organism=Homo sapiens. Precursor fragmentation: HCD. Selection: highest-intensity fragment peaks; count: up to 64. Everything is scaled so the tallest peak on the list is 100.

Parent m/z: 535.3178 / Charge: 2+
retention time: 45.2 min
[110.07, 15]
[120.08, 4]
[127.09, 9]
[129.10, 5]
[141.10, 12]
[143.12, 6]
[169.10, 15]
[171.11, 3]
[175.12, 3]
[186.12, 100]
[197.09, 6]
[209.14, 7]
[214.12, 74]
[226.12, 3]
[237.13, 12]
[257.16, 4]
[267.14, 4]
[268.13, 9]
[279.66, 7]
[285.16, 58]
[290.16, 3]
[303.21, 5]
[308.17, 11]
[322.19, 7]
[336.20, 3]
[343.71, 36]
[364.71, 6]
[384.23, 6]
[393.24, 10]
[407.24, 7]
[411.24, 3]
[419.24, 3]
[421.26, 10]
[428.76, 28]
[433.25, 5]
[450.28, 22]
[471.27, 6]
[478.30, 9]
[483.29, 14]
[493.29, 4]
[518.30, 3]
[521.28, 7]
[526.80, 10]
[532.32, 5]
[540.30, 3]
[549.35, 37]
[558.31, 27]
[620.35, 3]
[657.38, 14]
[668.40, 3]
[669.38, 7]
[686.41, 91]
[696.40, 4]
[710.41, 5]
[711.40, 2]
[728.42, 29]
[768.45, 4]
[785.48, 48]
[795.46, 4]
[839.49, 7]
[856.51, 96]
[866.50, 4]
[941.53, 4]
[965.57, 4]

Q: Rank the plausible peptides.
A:
#1 NVAVHVFRK, high

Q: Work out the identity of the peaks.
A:
ion	m/z
y2	303.21
y3	450.28
y4	549.35
y5	686.41
y5^2	343.71
y6	785.48
y6^2	393.24
y7	856.51
y7^2	428.76
y8^2	478.30
b2	214.12
b3	285.16
b4	384.23
b5	521.28
b6	620.35
y1-H2O	129.10
y3-NH3	433.25
y4-NH3	532.32
y5-NH3	669.38
y6-NH3	768.45
y7-NH3	839.49
b2-NH3	197.09
b3-H2O	267.14
b3-NH3	268.13
a2	186.12
a3	257.16
a5	493.29
parent-NH3^2	526.80
int VA-CO	143.12
int VA	171.11
int VH-CO	209.14
int VH	237.13
int AVH	308.17
int VHV	336.20
int VAVH	407.24
int HVFR	540.30
H immonium	110.07
F immonium	120.08